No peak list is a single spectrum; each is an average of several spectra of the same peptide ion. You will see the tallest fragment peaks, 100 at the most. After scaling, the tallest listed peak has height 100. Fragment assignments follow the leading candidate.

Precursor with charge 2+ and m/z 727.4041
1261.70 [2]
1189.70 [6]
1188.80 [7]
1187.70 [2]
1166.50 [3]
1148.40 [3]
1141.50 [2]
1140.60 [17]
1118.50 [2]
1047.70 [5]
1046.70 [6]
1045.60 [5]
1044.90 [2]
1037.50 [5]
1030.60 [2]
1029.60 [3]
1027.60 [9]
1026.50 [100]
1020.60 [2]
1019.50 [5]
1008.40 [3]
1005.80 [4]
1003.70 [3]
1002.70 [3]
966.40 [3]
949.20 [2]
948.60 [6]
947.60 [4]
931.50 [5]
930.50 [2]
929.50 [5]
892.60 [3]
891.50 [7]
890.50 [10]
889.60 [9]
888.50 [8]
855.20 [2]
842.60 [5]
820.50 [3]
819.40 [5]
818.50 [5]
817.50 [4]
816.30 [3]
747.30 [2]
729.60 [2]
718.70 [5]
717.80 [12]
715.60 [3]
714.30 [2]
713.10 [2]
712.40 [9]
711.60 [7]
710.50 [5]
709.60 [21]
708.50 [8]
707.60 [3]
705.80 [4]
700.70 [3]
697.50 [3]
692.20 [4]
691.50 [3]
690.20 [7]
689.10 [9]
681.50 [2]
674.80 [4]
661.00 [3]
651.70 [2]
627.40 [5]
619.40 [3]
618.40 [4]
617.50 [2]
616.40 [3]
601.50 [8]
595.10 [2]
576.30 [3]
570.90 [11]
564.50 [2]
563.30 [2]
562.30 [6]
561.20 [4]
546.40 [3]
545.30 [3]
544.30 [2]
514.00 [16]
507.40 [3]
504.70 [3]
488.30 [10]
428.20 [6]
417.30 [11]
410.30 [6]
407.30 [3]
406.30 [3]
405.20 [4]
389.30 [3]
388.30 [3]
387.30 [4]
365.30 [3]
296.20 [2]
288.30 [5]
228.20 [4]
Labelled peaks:
* 288.30 = y2+ +LR
* 417.30 = y3+ +E
* 488.30 = y4+ +A
* 601.50 = y5+ +L
* 842.60 = y7+ +IQ
* 929.50 = y8+ +S
* 1026.50 = y9+ +P
* 514.00 = y9++
* 1140.60 = y10+ +N
* 570.90 = y10++
* 428.20 = b4+
* 1037.50 = b10+
* 712.40 = y6-NH3+
* 296.20 = b3-H2O+
* 410.30 = b4-H2O+
* 708.50 = b7-NH3+
* 948.60 = b9-H2O+
* 1019.50 = b10-H2O+
* 1261.70 = b12-H2O+
* 930.50 = y8+ isotope
* 1027.60 = y9+ isotope
* 1141.50 = y10+ isotope
Sequence: EALNPSIQLAELR (confident, 99%)
Mods: none | Calculated monoisotopic mass: 1452.7936 Da | Bond coverage: 8 of 12 | Source protein: Ubiquitin carboxyl-terminal hydrolase 5 (ubp5, Q09879) | Protein positions: 549-561 | Species: Schizosaccharomyces pombe | Order taken from the database: E1-L3, I7-Q8, L12-R13

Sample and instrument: Sample origin: Schizosaccharomyces pombe. The peptide ions were fragmented by CID. Fragment tolerance: 0.5 m/z.